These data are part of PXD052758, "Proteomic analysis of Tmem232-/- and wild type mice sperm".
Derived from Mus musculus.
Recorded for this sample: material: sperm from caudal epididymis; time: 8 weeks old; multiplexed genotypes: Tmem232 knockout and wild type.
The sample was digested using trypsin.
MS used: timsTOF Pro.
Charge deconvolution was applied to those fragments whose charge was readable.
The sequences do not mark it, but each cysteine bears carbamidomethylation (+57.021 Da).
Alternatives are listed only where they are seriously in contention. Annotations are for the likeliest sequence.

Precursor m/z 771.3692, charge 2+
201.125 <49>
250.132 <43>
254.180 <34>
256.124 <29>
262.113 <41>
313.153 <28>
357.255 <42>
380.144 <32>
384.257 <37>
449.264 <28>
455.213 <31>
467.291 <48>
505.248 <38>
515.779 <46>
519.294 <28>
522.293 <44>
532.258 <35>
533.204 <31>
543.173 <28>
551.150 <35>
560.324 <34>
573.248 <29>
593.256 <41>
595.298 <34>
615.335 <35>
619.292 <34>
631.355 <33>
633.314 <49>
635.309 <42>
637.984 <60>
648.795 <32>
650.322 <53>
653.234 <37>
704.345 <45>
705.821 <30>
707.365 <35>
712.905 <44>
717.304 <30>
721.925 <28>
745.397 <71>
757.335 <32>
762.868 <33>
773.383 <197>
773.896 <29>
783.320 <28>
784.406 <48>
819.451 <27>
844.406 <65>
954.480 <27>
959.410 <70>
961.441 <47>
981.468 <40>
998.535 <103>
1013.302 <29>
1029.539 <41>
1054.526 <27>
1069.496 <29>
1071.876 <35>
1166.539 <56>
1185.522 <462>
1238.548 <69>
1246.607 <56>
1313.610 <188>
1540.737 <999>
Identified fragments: 844.406 -> y7; 959.410 -> y8; 1185.522 -> y10; 593.256 -> y10^2+; 1313.610 -> y11; 648.795 -> y11-17^2+; 201.125 -> a2
Ranking: {"DLKPEDSGTYNFR": "high"}
Theoretical neutral mass: 1540.7158 Da
Share of listed intensity explained: 21%
Backbone bonds with an ion: 4 of 12
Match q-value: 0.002
From protein: Sialoadhesin (Siglec1, Q62230)
Residues: 104-116
Protein's organism: Mus musculus
Observed mass: 1540.724 Da